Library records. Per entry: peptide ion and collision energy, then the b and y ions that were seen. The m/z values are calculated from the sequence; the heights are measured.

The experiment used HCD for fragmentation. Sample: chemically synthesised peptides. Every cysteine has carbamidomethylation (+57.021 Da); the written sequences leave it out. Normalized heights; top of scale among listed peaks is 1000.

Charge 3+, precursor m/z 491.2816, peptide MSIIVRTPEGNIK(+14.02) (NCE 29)
[161.128,30] <y(1)> | [219.080,90] <b(2)> | [332.164,20] <b(3)> | [445.277,30] <y(4)> |
[464.764,30] <y(8)^2+> | [514.298,240] <y(9)^2+> | [570.840,600] <y(10)^2+> | [627.382,530] <y(11)^2+> |
[670.898,1000] <y(12)^2+> | [772.420,20] <y(7)>

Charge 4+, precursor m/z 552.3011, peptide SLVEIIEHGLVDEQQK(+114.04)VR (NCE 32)
[175.119,240] <y(1)> | [201.123,1000] <b(2)> | [274.187,250] <y(2)> | [300.192,90] <b(3)> |
[451.246,40] <y(6)^2+> | [516.325,410] <y(3)> | [644.384,560] <y(4)> | [711.876,250] <y(11)^2+> |
[772.442,190] <y(5)> | [776.397,140] <y(12)^2+> | [832.939,260] <y(13)^2+> | [889.481,390] <y(14)^2+> |
[901.485,160] <y(6)> | [954.003,180] <y(15)^2+> | [1016.512,210] <y(7)> | [1285.686,90] <y(10)>

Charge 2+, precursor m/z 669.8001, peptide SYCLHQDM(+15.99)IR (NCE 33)
[175.119,329] <y(1)> | [251.103,314] <b(2)> | [288.203,114] <y(2)> | [408.195,628] <y(6)^2+> |
[411.133,786] <b(3)> | [435.238,229] <y(3)> | [464.737,143] <y(7)^2+> | [524.217,43] <b(4)> |
[544.752,571] <y(8)^2+> | [550.265,300] <y(4)> | [626.284,186] <y(9)^2+> | [661.276,329] <b(5)> |
[678.324,800] <y(5)> | [789.335,114] <b(6)> | [815.383,1000] <y(6)> | [904.362,143] <b(7)> |
[928.467,371] <y(7)> | [1051.397,71] <b(8)> | [1088.498,257] <y(8)> | [1164.481,14] <b(9)>

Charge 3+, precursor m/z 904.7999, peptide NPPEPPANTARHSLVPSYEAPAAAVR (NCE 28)
[175.119,34] <y(1)> | [212.103,114] <b(2)> | [309.156,68] <b(3)> | [438.198,125] <b(4)> |
[566.293,80] <y(11)^2+> | [584.352,80] <y(6)> | [655.389,34] <y(7)> | [741.876,80] <b(14)^2+> |
[784.431,68] <y(8)> | [791.410,193] <b(15)^2+> | [883.453,45] <b(17)^2+> | [947.495,34] <y(9)> |
[948.508,45] <y(18)^2+> | [1089.574,125] <y(21)^2+> | [1131.579,625] <y(11)> | [1138.101,1000] <y(22)^2+> |
[1202.622,68] <y(23)^2+> | [1251.148,875] <y(24)^2+> | [1581.813,34] <b(15)>

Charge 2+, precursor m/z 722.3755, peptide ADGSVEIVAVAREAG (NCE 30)
[147.076,20] <y(2)> | [187.071,100] <b(2)> | [244.093,100] <b(3)> | [331.125,150] <b(4)> |
[430.193,90] <b(5)> | [432.220,140] <y(4)> | [503.257,420] <y(5)> | [559.236,180] <b(6)> |
[584.820,10] <b(12)^2+> | [602.326,340] <y(6)> | [672.320,110] <b(7)> | [673.363,830] <y(7)> |
[771.388,50] <b(8)> | [772.431,1000] <y(8)> | [842.425,40] <b(9)> | [885.515,520] <y(9)> |
[941.494,20] <b(10)> | [1014.558,750] <y(10)> | [1113.626,160] <y(11)> | [1168.632,30] <b(12)> |
[1200.658,30] <y(12)> | [1257.680,30] <y(13)>

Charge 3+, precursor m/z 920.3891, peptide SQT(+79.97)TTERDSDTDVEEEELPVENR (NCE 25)
[175.119,40] <y(1)> | [216.098,40] <b(2)> | [289.162,50] <y(2)> | [307.666,80] <y(5)^2+> |
[364.208,30] <y(6)^2+> | [418.204,30] <y(3)> | [614.326,1000] <y(5)> | [709.259,240] <b(12)^2+> |
[727.410,250] <y(6)> | [758.794,110] <b(13)^2+> | [823.315,130] <b(14)^2+> | [856.452,240] <y(7)> |
[952.357,190] <b(16)^2+> | [985.495,150] <y(8)> | [1016.879,370] <b(17)^2+> | [1073.421,200] <b(18)^2+> |
[1114.537,180] <y(9)> | [1243.580,180] <y(10)> | [1417.511,50] <b(12)> | [1516.580,70] <b(13)> |
[1645.622,40] <b(14)>

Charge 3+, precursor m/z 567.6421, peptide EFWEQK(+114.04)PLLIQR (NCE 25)
[175.119,40] <y(1)> | [265.176,20] <y(4)^2+> | [277.118,80] <b(2)> | [303.178,80] <y(2)> |
[370.245,490] <y(6)^2+> | [416.262,300] <y(3)> | [463.198,40] <b(3)> | [481.722,20] <b(6)^2+> |
[491.314,150] <y(7)^2+> | [529.346,380] <y(4)> | [555.343,130] <y(8)^2+> | [592.240,20] <b(4)> |
[619.864,80] <y(9)^2+> | [642.430,170] <y(5)> | [712.904,410] <y(10)^2+> | [720.299,40] <b(5)> |
[739.482,1000] <y(6)> | [786.438,30] <y(11)^2+> | [962.437,40] <b(6)> | [981.620,30] <y(7)> |
[1109.679,10] <y(8)>